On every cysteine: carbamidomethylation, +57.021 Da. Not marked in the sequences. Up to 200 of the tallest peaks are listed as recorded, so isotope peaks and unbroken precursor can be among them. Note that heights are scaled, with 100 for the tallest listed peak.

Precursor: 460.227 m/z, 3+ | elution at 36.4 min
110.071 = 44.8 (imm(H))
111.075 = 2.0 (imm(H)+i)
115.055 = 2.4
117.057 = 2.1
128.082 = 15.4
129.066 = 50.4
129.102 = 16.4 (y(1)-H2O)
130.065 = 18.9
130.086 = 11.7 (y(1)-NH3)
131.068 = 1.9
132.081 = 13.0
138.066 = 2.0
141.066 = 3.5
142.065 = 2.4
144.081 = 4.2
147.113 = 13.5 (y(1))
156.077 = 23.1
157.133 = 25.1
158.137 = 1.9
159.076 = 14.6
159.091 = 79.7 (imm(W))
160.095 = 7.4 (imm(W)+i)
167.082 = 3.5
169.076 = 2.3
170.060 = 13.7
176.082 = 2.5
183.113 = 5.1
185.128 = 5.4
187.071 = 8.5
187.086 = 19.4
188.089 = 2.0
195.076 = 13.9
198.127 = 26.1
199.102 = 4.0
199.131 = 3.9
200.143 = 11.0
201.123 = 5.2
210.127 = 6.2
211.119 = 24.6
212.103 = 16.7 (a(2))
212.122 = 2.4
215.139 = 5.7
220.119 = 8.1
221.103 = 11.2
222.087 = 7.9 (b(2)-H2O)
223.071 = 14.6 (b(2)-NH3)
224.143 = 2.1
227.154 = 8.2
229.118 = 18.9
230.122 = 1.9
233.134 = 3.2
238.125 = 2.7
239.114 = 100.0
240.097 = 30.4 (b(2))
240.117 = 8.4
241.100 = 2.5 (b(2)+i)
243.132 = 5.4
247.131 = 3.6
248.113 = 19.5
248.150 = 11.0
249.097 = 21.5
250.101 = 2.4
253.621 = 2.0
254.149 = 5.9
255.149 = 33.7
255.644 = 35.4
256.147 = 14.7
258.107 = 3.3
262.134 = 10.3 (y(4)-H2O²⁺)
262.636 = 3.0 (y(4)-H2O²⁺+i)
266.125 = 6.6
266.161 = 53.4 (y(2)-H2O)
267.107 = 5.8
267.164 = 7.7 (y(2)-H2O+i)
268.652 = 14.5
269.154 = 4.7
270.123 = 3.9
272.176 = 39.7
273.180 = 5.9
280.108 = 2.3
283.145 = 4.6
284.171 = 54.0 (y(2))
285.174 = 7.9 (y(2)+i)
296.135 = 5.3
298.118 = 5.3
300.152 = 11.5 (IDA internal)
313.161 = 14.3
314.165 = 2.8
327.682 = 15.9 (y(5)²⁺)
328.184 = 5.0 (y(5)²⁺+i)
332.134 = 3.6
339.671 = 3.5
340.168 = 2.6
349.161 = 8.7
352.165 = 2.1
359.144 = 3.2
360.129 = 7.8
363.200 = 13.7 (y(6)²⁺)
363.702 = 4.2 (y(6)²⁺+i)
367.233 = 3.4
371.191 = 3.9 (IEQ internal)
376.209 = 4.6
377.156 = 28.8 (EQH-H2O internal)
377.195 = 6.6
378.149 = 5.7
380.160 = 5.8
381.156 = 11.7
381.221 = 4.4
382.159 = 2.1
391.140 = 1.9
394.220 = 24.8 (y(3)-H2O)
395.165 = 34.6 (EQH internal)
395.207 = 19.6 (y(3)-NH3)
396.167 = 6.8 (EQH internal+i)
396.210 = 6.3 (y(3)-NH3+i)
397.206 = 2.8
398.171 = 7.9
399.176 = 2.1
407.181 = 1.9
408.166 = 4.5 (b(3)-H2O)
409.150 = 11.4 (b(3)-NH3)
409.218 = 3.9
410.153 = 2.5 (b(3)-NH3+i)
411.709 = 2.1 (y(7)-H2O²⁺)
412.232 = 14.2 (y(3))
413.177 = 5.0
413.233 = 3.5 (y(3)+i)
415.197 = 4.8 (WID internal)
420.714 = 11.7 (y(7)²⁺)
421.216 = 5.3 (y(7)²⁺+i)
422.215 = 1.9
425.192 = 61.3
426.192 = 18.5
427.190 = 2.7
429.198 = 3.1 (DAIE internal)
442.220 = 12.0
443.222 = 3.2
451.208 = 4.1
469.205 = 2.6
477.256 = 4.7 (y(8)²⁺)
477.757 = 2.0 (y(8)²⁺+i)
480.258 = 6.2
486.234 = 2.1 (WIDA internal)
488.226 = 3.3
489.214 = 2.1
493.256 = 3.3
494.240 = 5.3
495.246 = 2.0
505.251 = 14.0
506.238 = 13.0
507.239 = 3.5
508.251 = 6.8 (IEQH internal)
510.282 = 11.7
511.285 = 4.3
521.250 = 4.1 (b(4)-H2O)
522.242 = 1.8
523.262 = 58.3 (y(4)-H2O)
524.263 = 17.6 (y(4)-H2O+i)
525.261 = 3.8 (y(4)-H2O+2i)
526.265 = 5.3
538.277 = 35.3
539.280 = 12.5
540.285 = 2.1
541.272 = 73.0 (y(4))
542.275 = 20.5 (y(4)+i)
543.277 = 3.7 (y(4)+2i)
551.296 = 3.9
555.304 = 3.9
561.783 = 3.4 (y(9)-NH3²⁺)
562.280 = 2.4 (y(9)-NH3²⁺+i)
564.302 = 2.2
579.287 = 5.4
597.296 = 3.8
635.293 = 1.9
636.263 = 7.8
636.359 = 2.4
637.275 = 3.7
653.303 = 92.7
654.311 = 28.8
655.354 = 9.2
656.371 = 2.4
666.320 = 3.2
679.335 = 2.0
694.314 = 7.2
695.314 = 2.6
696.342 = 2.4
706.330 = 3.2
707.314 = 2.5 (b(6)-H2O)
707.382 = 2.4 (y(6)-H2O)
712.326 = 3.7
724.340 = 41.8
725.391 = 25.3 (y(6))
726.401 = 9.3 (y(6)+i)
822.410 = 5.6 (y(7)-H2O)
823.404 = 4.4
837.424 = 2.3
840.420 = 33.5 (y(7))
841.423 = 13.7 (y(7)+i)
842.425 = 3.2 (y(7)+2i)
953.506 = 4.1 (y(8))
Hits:
#1 (-17.03)-QQWIDAIEQHK - very strong
Elemental formula: C62H91N17O19
Bond coverage: 9 of 10
Species: Homo sapiens
Observed mass: 1377.659 Da
Residues the ladder does not order: Q1-Q2

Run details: Organism of origin: Homo sapiens. The sample was digested using trypsin. The technique used to fragment the peptides was HCD.